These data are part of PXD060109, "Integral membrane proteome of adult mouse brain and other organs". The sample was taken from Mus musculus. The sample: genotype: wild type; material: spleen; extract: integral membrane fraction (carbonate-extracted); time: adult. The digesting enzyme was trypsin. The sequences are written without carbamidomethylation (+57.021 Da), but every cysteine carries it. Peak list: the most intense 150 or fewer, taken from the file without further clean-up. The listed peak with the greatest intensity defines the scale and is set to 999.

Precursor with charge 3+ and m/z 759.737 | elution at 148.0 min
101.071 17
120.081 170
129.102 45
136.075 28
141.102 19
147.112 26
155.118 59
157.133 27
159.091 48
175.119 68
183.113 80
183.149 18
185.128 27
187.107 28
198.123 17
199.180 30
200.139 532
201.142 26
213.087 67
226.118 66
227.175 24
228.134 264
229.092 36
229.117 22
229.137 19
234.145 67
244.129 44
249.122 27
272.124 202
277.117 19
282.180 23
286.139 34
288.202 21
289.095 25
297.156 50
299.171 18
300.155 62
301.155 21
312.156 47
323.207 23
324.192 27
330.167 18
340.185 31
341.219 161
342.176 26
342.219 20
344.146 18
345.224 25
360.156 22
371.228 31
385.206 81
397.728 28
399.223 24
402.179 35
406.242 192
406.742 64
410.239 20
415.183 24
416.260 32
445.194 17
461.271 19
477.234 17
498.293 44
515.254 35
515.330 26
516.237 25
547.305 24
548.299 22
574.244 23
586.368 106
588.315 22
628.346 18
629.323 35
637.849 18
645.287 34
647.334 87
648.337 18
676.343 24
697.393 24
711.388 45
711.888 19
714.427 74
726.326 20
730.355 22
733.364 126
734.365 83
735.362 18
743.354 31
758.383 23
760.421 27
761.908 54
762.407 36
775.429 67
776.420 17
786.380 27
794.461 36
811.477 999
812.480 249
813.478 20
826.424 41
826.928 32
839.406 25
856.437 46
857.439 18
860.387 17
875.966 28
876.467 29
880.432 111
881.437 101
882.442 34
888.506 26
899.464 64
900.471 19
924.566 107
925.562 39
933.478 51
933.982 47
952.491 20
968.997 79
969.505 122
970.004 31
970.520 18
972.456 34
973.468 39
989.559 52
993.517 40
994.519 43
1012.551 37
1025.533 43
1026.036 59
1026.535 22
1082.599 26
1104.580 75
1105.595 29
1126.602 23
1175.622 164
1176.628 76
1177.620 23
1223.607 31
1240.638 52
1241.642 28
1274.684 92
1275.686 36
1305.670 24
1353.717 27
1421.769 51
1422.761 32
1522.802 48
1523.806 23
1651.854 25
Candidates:
1) NLLADVETFVADTLKGENLSK, firm
Molecular formula: C100H165N25O35 | Calculated mass: 2276.1900 Da | Share of listed intensity explained: 42% | Bond coverage: 17 of 20 | Protein: Src kinase-associated phosphoprotein 2 (Skap2, Q3UND0) | Taxon: Mus musculus
Fragment annotation: 200.139: a2, 228.134: b2, 120.081: Imm-F, 1175.622: y11, 341.219: b3, 969.505: y18^2+ isotope, 1274.684: y12, 647.334: y6, 968.997: y18^2+, 1176.628: y11 isotope, 1104.580: y10, 234.145: y2, 775.429: y7, 300.155: LAD internal, 1026.036: y19^2+ isotope, 761.908: y14^2+, 989.559: y9, 1421.769: y13, 933.478: y17^2+, 1522.802: y14, 933.982: y17^2+ isotope, 312.156: VET-H2O internal, 856.437: b8, 129.102: y1-H2O, 711.388: y13^2+, 1025.533: y19^2+, 826.424: y15^2+, 762.407: y14^2+ isotope, 1275.686: y12 isotope, 629.323: y6-H2O, 286.139: ADV internal, 826.928: y15^2+ isotope, 1422.761: y13 isotope, 970.004: y18^2+ 2nd isotope, 876.467: y16^2+ isotope, 875.966: y16^2+, 324.192: b3-NH3, 147.112: y1, 201.142: a2 isotope, 888.506: y8, 839.406: b8-NH3, 1651.854: y15, 399.223: LADV internal, 415.183: ADVE internal, 323.207: b3-H2O, 1523.806: y14 isotope, 588.315: y11^2+, 1026.535: y19^2+ 2nd isotope, 301.155: LAD internal isotope, 342.219: b3 isotope, 461.271: y4, 229.137: b2 isotope, 711.888: y13^2+ isotope, 344.146: DVE internal, 857.439: b8 isotope, 648.337: y6 isotope, 330.167: VET internal, 637.849: y12^2+, 445.194: DVET internal, 477.234: VETF internal
Probably co-isolated: DGVLLCQLLNNLLPQAINLR (3+, m/z 759.76): 175.119: y1, 272.124: b3, 288.202: y2, 385.206: b4, 498.293: b5, 515.330: y4, 586.368: y5, 714.427: y6, 786.380: b7, 811.477: y7, 899.464: b8, 924.566: y8, 1012.551: b9, 1240.638: b11, 1353.717: b12